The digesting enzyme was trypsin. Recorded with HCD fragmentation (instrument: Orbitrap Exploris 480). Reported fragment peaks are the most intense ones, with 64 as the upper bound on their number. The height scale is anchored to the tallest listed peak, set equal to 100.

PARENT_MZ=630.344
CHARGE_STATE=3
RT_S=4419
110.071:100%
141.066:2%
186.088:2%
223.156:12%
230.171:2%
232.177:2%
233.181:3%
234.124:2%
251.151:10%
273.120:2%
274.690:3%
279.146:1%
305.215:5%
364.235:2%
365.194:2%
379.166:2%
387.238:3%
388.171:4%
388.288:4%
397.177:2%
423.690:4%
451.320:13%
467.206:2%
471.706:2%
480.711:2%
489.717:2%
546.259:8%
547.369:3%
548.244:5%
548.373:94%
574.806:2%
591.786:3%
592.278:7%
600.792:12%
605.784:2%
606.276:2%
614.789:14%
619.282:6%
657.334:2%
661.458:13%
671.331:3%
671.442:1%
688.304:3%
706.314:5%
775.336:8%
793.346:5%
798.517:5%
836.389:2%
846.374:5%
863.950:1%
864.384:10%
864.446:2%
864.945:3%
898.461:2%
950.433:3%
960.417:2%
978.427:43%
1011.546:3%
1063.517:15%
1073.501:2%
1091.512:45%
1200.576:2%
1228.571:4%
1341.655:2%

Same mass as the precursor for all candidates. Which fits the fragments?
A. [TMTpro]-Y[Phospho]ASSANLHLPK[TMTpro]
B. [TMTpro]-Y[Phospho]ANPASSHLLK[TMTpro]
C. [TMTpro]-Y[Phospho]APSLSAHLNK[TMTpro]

A, i.e. [TMTpro]-Y[Phospho]ASSANLHLPK[TMTpro]. Totals of matched b and y ions: 16 for A, 3 for B and 3 for C.

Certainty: 0.99
Peak assignments: 110.07 (immonium H); 548.37 (y2); 1091.51 (b7); 978.43 (b6); 1063.52 (a7); 614.79 (b8++); 661.46 (y3); 451.32 (y1); 223.16 (int LH-CO); 251.15 (int LH); 864.38 (b5); 775.34 (b4-H2O); 619.28 (b2); 798.52 (y4); 706.31 (b3); 548.24 (b1); 846.37 (b5-H2O); 793.35 (b4); 305.22 (intact tag); 1228.57 (b8); 950.43 (a6); 671.33 (b9++); 274.69 (y2++); 688.30 (b3-H2O); 1073.50 (b7-H2O); 186.09 (int AN); 606.28 (b8-NH3++); 605.78 (b8-H2O++); 836.39 (a5); 1200.58 (a8); 960.42 (b6-H2O); 365.19 (int NLH); 273.12 (int SAN); 1341.66 (b9); 364.24 (int LHL)